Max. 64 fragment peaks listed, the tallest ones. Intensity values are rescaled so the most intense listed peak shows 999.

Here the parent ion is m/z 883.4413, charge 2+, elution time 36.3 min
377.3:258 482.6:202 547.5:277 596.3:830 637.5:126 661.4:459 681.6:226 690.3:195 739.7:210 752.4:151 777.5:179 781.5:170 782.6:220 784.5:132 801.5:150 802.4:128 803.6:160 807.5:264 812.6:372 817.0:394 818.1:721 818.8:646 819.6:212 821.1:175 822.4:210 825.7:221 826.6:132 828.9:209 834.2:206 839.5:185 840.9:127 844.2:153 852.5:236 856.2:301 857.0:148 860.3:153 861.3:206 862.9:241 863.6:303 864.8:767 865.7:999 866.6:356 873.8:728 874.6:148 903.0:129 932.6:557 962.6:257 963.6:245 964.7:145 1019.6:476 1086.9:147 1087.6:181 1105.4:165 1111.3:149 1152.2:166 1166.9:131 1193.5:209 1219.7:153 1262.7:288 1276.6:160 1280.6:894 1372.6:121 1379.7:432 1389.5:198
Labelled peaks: y3 = 377.3 | y5 = 547.5 | y6 = 661.4 | y9 = 932.6 | y10 = 1019.6 | b11-H2O = 1087.6 | y11 = 1193.5 | b12 = 1219.7 | y12-H2O = 1262.7 | b13 = 1276.6 | y12 = 1280.6 | y13 = 1379.7 | b14 = 1389.5
Sequence: SLSVVSC(pam)SDGVNGLTTR
Chance of being right: 90%
Modified residues: propionamide on C7
Formula: C71H124N22O28S
Calculated mass: 1764.8676 Da
Mass error: +0.2 ppm
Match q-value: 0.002
Measured neutral mass: 1764.868 Da

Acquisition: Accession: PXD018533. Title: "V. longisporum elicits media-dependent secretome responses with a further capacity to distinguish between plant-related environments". The sample under study is from Verticillium longisporum. The sample: strain: Vl43; material: culture supernatant (exoproteome); medium: simulated xylem medium; time: 4 days in test medium after 4 days pre-culture. The protease used was trypsin. Acquisition: CID on LTQ Orbitrap Velos. MS2 resolution: low (0.5 m/z tolerance).